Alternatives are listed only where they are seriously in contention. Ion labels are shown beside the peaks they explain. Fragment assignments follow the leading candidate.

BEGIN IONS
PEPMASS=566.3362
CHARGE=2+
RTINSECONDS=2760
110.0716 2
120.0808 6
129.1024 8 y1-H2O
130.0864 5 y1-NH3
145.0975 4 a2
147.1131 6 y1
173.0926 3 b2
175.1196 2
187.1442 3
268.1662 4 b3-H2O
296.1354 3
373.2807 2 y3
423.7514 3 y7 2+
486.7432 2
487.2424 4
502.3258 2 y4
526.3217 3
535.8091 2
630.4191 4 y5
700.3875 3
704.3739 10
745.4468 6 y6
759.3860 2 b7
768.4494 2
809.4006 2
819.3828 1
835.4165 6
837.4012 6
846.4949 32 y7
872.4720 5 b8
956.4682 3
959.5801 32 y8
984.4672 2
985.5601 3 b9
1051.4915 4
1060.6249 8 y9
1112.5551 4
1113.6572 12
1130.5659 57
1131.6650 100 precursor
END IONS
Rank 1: ATITDKELLK (confident, 99%)
Modifications: none; Formula: C50H90N12O17; Precursor mass error: +2.8 ppm; Matched intensity: 62%; Protein: Ankyrin repeat and KH domain-containing protein 1 (ANKHD1, Q8IWZ3); Location: 1395-1404; Taxon: Homo sapiens

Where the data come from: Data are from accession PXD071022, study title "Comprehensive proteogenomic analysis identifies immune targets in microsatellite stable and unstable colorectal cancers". The sample analysed here came from Homo sapiens. Experimental condition: material: primary tumor tissue (colon); clinical group: colorectal adenocarcinoma; extract: HLA class I peptides (W6/32 immunoprecipitation). Digestion enzyme: none used. Measured on Orbitrap Ascend.